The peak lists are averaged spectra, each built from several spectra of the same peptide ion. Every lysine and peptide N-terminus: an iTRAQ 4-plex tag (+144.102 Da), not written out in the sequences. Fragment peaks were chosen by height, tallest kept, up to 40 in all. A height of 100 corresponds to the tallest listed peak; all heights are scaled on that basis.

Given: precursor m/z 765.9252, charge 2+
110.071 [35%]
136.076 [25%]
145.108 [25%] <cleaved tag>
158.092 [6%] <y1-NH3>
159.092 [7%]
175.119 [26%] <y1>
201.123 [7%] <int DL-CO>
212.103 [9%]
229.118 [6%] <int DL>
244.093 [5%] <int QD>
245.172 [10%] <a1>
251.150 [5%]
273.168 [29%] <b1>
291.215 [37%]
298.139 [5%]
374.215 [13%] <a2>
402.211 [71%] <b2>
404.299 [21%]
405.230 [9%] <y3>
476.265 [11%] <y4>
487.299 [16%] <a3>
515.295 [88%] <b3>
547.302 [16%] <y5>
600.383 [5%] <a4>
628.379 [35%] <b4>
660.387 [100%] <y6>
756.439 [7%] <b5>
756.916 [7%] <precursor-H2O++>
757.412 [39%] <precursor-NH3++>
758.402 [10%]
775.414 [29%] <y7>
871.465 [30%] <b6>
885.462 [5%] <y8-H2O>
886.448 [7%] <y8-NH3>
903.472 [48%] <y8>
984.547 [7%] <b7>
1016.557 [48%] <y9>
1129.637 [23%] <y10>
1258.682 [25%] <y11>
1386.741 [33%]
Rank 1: QEIIQDLAAMVR (99%)
PTMs: only the fixed ones; Explained intensity: 80%; Order taken from the database: M10-V11

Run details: The sample analysed here came from Plasmodium falciparum. Spectra were acquired by HCD fragmentation.